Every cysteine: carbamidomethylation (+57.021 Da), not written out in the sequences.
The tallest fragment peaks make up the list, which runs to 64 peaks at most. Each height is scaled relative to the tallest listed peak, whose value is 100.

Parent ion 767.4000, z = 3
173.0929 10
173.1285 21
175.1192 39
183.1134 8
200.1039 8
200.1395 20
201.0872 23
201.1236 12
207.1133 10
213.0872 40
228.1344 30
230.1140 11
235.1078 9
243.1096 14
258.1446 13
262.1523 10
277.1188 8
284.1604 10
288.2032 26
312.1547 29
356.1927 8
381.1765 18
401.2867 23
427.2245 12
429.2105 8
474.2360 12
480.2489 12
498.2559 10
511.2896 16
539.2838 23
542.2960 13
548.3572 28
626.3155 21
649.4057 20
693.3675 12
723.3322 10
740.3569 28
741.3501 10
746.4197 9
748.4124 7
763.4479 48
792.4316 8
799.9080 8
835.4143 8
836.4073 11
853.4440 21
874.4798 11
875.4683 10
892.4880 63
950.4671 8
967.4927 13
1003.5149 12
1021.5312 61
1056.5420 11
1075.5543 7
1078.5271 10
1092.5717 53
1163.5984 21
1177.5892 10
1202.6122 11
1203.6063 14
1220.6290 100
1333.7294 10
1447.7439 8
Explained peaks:
  175.12 y1 +R
  288.20 y2 +L
  401.29 y3 +L
  548.36 y4 +F
  649.41 y5 +T
  763.45 y6 +N
  892.49 y7 +E
  1021.53 y8 +E
  1092.57 y9 +A
  1163.60 y10 +A
  1220.63 y11 +G
  1447.74 y13 +NI
  228.13 b3 +GGL
  539.28 b6 +PDV
  626.32 b7 +S
  853.44 b9 +VQ
  967.49 b10 +N
  746.42 y6-NH3
  874.48 y7-H2O
  875.47 y7-NH3
  1003.51 y8-H2O
  1202.61 y11-H2O
  1203.61 y11-NH3
  950.47 b10-NH3
  200.14 a3
  511.29 a6
  173.09 internal AE-CO
  200.10 internal GAA
  201.09 internal AE
  213.09 internal PD
  243.11 internal QN
  312.15 internal PDV
  356.19 internal QNI
  429.21 internal SVQN
  498.26 internal PDVSV
Top candidate: GGLPDVSVQNIGAAEENTFLLR
Confidence: 0.99
PTMs: none
Elemental formula: C100H162N28O34
Calculated mass: 2299.1808 Da
Mass error: -1.2 ppm
Cleavages seen: 16 of 21
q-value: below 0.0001
Source protein: Protein-export membrane protein SecF (secF, Q1D3B7)
Species: Myxococcus xanthus
Order taken from the database: G1-L3, P4-V6, V8-Q9

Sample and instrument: The sample under study is from Myxococcus xanthus DK 1622. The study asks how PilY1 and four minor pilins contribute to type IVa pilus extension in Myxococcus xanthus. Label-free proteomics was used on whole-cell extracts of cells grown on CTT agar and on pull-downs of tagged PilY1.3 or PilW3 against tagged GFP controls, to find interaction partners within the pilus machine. Experimental condition: strain: DK1622 derivative. Digested with trypsin. Run on Q Exactive.